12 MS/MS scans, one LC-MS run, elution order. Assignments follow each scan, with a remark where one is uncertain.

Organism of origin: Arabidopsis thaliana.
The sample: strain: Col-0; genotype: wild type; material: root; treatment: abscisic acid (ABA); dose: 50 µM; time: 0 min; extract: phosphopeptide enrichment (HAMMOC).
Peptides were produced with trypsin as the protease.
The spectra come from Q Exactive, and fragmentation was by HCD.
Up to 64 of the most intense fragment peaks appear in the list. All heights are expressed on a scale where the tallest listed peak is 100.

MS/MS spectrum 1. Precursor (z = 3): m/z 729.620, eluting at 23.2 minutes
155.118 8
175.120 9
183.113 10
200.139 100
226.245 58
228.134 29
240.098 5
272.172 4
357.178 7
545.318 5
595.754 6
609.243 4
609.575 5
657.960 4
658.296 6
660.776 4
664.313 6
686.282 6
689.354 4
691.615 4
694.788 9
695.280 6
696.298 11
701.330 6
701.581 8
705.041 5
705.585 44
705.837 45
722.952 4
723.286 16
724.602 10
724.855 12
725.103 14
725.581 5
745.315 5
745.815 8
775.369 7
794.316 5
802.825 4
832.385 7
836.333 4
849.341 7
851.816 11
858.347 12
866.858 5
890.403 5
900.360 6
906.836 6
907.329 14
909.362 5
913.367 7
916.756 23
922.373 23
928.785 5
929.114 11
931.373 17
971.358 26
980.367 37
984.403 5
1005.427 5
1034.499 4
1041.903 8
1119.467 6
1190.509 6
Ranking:
#1 NIEQDTS[Phospho]EANDDDDQNKR (confidence 90%)
#2 NIEQDT[Phospho]SEANDDDDQNKR (confidence 5%)
The doubt is over which residue is modified.
Formula: C80H128N27O43P; Order not shown by the fragments: N1-I2, D5-E8, Q15-K17
Explained peaks under the best match:
y1 +R 175.120
y4 +QNK 545.318
y6 +DD 775.369
y7 +D 890.403
y8 +D 1005.427
y9 +N 1119.467
y10 +A 1190.509
y10++ 595.754
y14++ 851.816
y16++ +EQ 980.367
b2 +NI 228.134
b3 +E 357.178
y12-H3PO4++ 694.788
y13-H3PO4++ 745.315
y14-H3PO4++ 802.825
y15-H3PO4++ 866.858
y15-H2O++ 906.836
y15-NH3++ 907.329
y16-H3PO4++ 931.373
y16-H2O++ 971.358
a2 200.139
y13-H3PO4++ 13C 745.815

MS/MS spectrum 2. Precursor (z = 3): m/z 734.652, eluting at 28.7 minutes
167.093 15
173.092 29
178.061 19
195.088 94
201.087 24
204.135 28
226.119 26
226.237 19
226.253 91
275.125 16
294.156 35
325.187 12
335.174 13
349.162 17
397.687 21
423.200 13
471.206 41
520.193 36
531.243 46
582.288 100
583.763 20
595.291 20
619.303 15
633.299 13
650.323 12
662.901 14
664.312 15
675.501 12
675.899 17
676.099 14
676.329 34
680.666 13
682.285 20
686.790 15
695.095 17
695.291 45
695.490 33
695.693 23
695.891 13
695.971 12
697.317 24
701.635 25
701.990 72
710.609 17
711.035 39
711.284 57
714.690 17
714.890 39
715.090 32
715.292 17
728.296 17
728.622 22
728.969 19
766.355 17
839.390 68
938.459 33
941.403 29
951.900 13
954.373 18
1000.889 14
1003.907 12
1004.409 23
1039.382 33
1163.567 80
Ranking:
#1 HHQQPS[Phospho]PM[Oxidation]PQVYGGAEQSK (confidence 99%)
Formula: C90H137N28O33PS; Order not shown by the fragments: P5-M8, P9-Q10, G14-K19
Explained peaks:
y6 619.303
y7 +G 676.329
y8 +Y 839.390
y9 +V 938.459
y11 +PQ 1163.567
y11++ 582.288
b2 +HH 275.125
b4 +QQ 531.243
b8 1039.382
b8++ 520.193
b11++ +PQV 682.285
y3-NH3++ 173.092
b6-H3PO4 697.317
b6-H3PO4++ 349.162
b7-H3PO4++ 397.687
b8-H3PO4 941.403
b8-H3PO4++ 471.206
b10-H3PO4++ 583.763
b11-H3PO4++ 633.299
prec-H3PO4+++ 701.990
internal AE 201.087
internal QP 226.119
internal PQV 325.187

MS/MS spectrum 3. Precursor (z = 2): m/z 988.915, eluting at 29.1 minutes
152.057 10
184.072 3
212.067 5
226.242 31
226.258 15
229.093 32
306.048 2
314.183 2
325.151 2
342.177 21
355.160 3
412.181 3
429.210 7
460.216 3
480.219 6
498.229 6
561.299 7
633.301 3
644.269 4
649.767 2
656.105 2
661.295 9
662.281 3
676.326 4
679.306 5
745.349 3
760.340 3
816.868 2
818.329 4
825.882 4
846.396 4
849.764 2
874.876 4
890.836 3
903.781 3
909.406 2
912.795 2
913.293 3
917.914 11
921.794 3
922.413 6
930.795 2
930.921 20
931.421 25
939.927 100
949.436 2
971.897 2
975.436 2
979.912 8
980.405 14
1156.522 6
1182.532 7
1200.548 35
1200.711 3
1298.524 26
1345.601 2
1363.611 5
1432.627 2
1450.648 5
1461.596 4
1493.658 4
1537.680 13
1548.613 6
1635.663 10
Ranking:
#1 NNISSYPQETS[Phospho]DREEK (confidence 90%)
#2 NNISSYPQET[Phospho]SDREEK (confidence 10%)
The doubt is over which residue is modified.
Formula: C77H122N23O36P; Order not shown by the fragments: P7-S11, R13-K16
Explained peaks under the best match:
y4 561.299
y5 +D 676.326
y10 1298.524
y10++ 649.767
y11 +Y 1461.596
y12 +S 1548.613
y13 +S 1635.663
y13++ 818.329
y14++ +I 874.876
b2 +NN 229.093
b3 +I 342.177
b4 +S 429.210
b6 +SY 679.306
y6-H3PO4 745.349
y7-H3PO4 846.396
y8-H3PO4 975.436
y10-H3PO4 1200.548
y11-H3PO4 1363.611
y12-H3PO4 1450.648
y13-H3PO4 1537.680
y14-H3PO4++ 825.882
b2-NH3 212.067
b3-NH3 325.151
b4-NH3 412.181
b5-H2O 498.229
b6-H2O 661.295
b6-NH3 662.281
a3 314.183
prec-H3PO4++ 939.927
prec-H2O++ 979.912
prec-NH3++ 980.405
internal PQE 355.160

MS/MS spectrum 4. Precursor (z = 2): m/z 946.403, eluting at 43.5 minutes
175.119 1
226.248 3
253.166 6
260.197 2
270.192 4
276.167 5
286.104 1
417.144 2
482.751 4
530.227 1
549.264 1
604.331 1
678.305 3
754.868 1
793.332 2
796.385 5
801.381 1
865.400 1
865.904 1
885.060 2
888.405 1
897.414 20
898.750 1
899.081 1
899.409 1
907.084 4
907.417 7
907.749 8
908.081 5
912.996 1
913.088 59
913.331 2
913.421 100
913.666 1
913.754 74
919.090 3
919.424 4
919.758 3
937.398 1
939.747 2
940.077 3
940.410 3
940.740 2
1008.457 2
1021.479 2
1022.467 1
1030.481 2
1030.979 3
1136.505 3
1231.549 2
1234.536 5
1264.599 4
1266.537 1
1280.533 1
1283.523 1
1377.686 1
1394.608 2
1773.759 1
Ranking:
#1 SDT[Phospho]MIKDSSNESQEIK (confidence 50%)
#2 S[Phospho]DTMIKDSSNESQEIK (confidence 40%)
The doubt is over which residue is modified.
Explained peaks under the best match:
y2 +IK 260.197
y5 +SQE 604.331
y9 1021.479
y10 +D 1136.505
y11 +K 1264.599
y12 +I 1377.686
y13++ +M 754.868
y14-H3PO4++ 796.385
b3-H3PO4 286.104
b4-H3PO4 417.144
b5-H3PO4 530.227
prec-H3PO4++ 897.414
prec-H2O++ 937.398

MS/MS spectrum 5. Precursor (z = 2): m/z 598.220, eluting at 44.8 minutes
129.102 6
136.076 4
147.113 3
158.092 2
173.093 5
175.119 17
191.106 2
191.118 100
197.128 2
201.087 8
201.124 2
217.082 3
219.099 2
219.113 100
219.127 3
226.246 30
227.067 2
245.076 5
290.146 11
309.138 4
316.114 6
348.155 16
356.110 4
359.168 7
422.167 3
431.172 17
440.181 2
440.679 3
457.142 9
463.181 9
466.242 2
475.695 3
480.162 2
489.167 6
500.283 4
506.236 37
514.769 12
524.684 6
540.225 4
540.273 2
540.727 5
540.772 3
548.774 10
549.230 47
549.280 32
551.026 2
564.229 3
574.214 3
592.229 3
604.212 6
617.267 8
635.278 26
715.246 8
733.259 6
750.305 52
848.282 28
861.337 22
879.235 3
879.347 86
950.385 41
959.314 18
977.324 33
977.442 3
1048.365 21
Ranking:
#1 FAEDEFS[Phospho]DR (confidence 99%)
Formula: C48H67N12O22P; Order not shown by the fragments: none
Explained peaks:
y1 +R 175.119
y2 +D 290.146
y3 +S[Phospho] 457.142
y4 +F 604.212
y5 +E 733.259
y6 +D 848.282
y7 +E 977.324
y7++ 489.167
y8 +A 1048.365
y8++ 524.684
b2 +FA 219.113
b3 +E 348.155
b4 +D 463.181
b5 +E 592.229
y1-NH3 158.092
y3-H3PO4 359.168
y4-H3PO4 506.236
y5-H3PO4 635.278
y5-H2O 715.246
y6-H3PO4 750.305
y7-H3PO4 879.347
y7-H2O 959.314
y7-H3PO4++ 440.181
y7-H2O++ 480.162
y8-H3PO4 950.385
y8-H3PO4++ 475.695
b5-H2O 574.214
a2 191.118
a5 564.229
prec-H3PO4++ 549.230
internal AE-CO 173.093
internal AE 201.087
internal ED-CO 217.082
internal ED-H2O 227.067
internal ED 245.076
internal AED 316.114

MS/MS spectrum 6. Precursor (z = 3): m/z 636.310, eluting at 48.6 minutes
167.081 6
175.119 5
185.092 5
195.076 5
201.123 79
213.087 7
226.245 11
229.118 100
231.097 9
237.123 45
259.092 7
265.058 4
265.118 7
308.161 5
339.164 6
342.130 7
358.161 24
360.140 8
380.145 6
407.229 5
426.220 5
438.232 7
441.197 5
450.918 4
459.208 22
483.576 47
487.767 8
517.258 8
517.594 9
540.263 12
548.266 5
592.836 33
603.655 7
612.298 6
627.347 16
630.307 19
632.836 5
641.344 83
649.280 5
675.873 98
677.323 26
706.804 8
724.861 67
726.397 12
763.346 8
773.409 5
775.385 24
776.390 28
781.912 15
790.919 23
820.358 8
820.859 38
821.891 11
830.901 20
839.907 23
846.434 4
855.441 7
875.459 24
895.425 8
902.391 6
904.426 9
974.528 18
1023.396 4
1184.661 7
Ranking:
#1 VEETPS[Phospho]PIVVVHNHNR (confidence 99%)
Formula: C79H128N25O28P; Order not shown by the fragments: P5-S6, P7-I8, H14-N15
Explained peaks:
y1 +R 175.119
y3 +HN 426.220
y4 +N 540.263
y5 +H 677.323
y5++ 339.164
y6 +V 776.390
y7 +V 875.459
y7++ 438.232
y8 +V 974.528
y8++ 487.767
y10 +PI 1184.661
y10++ 592.836
y12++ +PS[Phospho] 724.861
y13++ +T 775.385
y13+++ 517.258
y14++ +E 839.907
y15++ +E 904.426
b2 +VE 229.118
b3 +E 358.161
b4 +T 459.208
y11-H3PO4++ 627.347
y12-H3PO4++ 675.873
y13-H3PO4++ 726.397
y14-H3PO4++ 790.919
y14-H2O++ 830.901
y15-H3PO4++ 855.441
y15-H2O++ 895.425
b4-H2O 441.197
a2 201.123
prec-H3PO4+++ 603.655
prec-H2O+++ 630.307
internal ET-H2O 213.087
internal ET 231.097
internal EE 259.092
internal PS[Phospho] 265.058
internal EET-H2O 342.130
internal EET 360.140
y13+++ 13C 517.594

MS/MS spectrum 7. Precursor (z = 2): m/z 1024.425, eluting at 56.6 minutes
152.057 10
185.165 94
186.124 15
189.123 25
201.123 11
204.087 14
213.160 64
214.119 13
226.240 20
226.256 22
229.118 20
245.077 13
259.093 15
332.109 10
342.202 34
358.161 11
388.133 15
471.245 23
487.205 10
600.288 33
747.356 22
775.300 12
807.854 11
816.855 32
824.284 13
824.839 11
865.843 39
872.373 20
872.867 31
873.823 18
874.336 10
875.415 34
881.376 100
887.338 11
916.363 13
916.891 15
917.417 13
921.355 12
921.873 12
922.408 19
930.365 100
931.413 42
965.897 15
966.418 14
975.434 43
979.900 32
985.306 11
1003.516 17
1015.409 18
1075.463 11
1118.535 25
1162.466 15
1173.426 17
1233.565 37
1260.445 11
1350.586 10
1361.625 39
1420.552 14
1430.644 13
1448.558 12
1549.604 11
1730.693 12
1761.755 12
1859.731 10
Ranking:
#1 IVEEEFQKDDQSS[Phospho]DEVA (confidence 70%)
#2 IVEEEFQKDDQS[Phospho]SDEVA (confidence 25%)
The doubt is over which residue is modified.
Explained peaks under the best match:
y2 +VA 189.123
y10 1173.426
y12 +FQ 1448.558
b2 +IV 213.160
b3 +E 342.202
b4 +E 471.245
b5 +E 600.288
b6 +F 747.356
b7 +Q 875.415
b8 +K 1003.516
b9 +D 1118.535
b10 +D 1233.565
b11 +Q 1361.625
b14 +SS[Phospho]D 1730.693
b14++ 865.843
b15 +E 1859.731
b15++ 930.365
b16++ +V 979.900
y10-H3PO4 1075.463
y12-H3PO4 1350.586
b12-H2O 1430.644
b14-H3PO4++ 816.855
b15-H3PO4 1761.755
b15-H3PO4++ 881.376
b15-H2O++ 921.355
a2 185.165
prec-H3PO4++ 975.434
prec-H2O++ 1015.409
internal VE-CO 201.123
internal VE 229.118
internal DE 245.077
internal EE 259.093
internal VEE 358.161
internal EEE 388.133
internal VEEE 487.205

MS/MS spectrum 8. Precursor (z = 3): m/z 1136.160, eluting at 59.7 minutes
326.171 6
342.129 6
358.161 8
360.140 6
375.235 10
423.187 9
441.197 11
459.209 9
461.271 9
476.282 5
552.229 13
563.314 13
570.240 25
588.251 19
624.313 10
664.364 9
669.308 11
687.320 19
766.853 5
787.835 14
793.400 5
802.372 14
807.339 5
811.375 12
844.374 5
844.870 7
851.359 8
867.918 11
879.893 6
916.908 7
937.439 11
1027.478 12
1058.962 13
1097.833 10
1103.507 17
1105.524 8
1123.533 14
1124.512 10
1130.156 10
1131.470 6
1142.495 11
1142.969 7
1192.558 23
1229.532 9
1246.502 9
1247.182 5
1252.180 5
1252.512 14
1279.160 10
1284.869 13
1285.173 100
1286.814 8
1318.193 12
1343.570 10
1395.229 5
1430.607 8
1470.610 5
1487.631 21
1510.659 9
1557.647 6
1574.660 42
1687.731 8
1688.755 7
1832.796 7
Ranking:
#1 SVVNHSPTDSVS[Phospho]PSSSAISGSNSDSM[Oxidation]ETSTSIR (confidence 90%)
Formula: C131H217N40O62PS; Order not shown by the fragments: S1-S6, P7-D9, S10-V11, P13-S16, S25-M26, S31-R33
Explained peaks:
y3 +SIR 375.235
y4 +T 476.282
y5 +S 563.314
y6 +T 664.364
y7 +E 793.400
y9 +SM[Oxidation] 1027.478
y10 +D 1142.495
y11 +S 1229.532
y12 +N 1343.570
y13 +S 1430.607
y14 +G 1487.631
y15 +S 1574.660
y15++ 787.835
y16 +I 1687.731
y16++ 844.374
y17++ +A 879.893
y21++ 1058.962
b6 624.313
b9 +PTD 937.439
b11 +SV 1123.533
b18 1832.796
b18++ 916.908
y14-NH3 1470.610
y15-CH4SO 1510.659
y15-NH3 1557.647
b11-H2O 1105.524
b12-H3PO4 1192.558
b17-H3PO4++ 811.375
b17-H2O++ 851.359
b18-H3PO4++ 867.918
prec-H3PO4+++ 1103.507
prec-H2O+++ 1130.156
y16++ 13C 844.870

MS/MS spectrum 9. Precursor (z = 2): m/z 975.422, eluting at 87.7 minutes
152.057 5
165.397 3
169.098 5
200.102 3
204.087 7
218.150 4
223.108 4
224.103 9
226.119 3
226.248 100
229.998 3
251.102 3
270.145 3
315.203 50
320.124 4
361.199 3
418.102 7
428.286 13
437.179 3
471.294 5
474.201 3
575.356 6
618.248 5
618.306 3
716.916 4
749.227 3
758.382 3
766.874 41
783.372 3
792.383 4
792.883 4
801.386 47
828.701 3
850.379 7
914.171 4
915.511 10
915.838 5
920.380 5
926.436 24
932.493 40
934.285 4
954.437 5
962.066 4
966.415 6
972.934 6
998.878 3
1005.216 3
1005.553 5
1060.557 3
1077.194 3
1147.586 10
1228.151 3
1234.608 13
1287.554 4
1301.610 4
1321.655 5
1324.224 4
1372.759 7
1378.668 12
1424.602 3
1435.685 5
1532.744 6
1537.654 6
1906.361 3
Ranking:
#1 SYS[Phospho]PGGSSSQPMEFLPAK (confidence 99%)
Formula: C82H125N20O31PS; Order not shown by the fragments: S1-Y2, P11-E13, A17-K18
Explained peaks:
y2 +AK 218.150
y3 +P 315.203
y4 +L 428.286
y5 +F 575.356
y8 +PME 932.493
y9 +Q 1060.557
y10 +S 1147.586
y11 +S 1234.608
y12 +S 1321.655
y13 +G 1378.668
y14 +G 1435.685
y15 +P 1532.744
y15++ 766.874
y16++ +S[Phospho] 850.379
b2 +SY 251.102
b3 +S[Phospho] 418.102
y16-H3PO4++ 801.386
b3-H3PO4 320.124
b5-H3PO4 474.201
b7-H3PO4 618.248
b10-H3PO4 920.380
b15-H3PO4 1537.654
a2 223.108
prec-H3PO4++ 926.436
prec-H2O++ 966.415
internal PA 169.098
internal QP 226.119

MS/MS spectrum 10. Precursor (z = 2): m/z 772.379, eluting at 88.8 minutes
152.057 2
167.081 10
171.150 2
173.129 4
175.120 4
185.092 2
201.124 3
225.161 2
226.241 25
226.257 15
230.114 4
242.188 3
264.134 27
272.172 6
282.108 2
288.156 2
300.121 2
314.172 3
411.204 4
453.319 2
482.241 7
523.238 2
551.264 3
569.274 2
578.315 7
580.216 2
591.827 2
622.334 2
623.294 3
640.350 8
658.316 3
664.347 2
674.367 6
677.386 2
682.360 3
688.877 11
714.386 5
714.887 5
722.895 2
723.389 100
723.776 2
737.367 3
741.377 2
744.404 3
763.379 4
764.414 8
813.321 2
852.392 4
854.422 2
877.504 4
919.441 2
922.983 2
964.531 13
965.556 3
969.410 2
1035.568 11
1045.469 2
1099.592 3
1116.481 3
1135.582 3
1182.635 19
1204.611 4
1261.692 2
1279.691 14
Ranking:
#1 S[Phospho]PPFASLSVSASSVK (confidence 90%)
Formula: C65H107N16O25P; Order not shown by the fragments: S10-K15
Explained peaks:
y6 578.315
y7 +V 677.386
y8 +S 764.414
y9 +L 877.504
y10 +S 964.531
y11 +A 1035.568
y12 +F 1182.635
y12++ 591.827
y13 +P 1279.691
y13++ 640.350
y14++ +P 688.877
b5 580.216
y13-H2O 1261.692
b2-H3PO4 167.081
b3-H3PO4 264.134
b4-H3PO4 411.204
b5-H3PO4 482.241
b6-H3PO4 569.274
b7-H3PO4 682.360
prec-H3PO4++ 723.389
prec-H2O++ 763.379
internal SL-CO 173.129
internal SL 201.124
internal SLS 288.156

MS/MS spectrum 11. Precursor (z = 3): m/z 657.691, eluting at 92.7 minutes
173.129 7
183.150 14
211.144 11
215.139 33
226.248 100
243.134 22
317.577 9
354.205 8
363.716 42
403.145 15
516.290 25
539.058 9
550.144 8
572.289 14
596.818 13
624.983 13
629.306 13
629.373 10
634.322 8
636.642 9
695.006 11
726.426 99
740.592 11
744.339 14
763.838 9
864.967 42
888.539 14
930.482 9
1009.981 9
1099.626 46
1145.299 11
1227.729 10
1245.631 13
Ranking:
#1 LEDSAEVKPYIPLLNNR (confidence 90%)
Formula: C88H143N23O28; Order not shown by the fragments: L1-E2, D3-V7, P9-I11, L14-R17
Explained peaks:
y4 516.290
y5 +L 629.373
y6 +P 726.426
y6++ 363.716
y9 +PYI 1099.626
y10 +K 1227.729
y15++ 864.967
b2 +LE 243.134
b7 744.339
b11 1245.631
a2 215.139
internal IP-CO 183.150
internal IP 211.144
internal EDSA 403.145

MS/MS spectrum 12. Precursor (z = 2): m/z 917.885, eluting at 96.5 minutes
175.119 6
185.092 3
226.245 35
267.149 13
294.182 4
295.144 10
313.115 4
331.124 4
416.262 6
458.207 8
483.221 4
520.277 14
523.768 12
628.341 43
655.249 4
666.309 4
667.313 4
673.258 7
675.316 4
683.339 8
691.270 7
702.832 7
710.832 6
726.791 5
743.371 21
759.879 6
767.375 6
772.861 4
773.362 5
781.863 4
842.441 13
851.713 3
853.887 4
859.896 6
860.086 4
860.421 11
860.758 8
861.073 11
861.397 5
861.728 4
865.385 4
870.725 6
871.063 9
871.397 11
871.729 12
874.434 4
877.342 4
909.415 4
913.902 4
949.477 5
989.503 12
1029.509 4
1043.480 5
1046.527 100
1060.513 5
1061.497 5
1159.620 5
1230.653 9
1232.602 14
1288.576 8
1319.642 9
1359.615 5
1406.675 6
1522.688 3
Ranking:
#1 SSSS[Phospho]SSWGFVDPDLQR (confidence 50%)
#2 SSS[Phospho]SSSWGFVDPDLQR (confidence 30%)
#3 S[Phospho]SSSSSWGFVDPDLQR (confidence 10%)
#4 SS[Phospho]SSSSWGFVDPDLQR (confidence 5%)
The doubt is over which residue is modified.
Explained peaks under the best match:
y1 +R 175.119
y3 +LQ 416.262
y5 +PD 628.341
y6 +D 743.371
y7 +V 842.441
y8 +F 989.503
y9 +G 1046.527
y9++ 523.768
y10 +W 1232.602
y11 +S 1319.642
y12 +S 1406.675
y9-NH3 1029.509
y14-H3PO4++ 781.863
b4-H3PO4 331.124
b7-H3PO4 691.270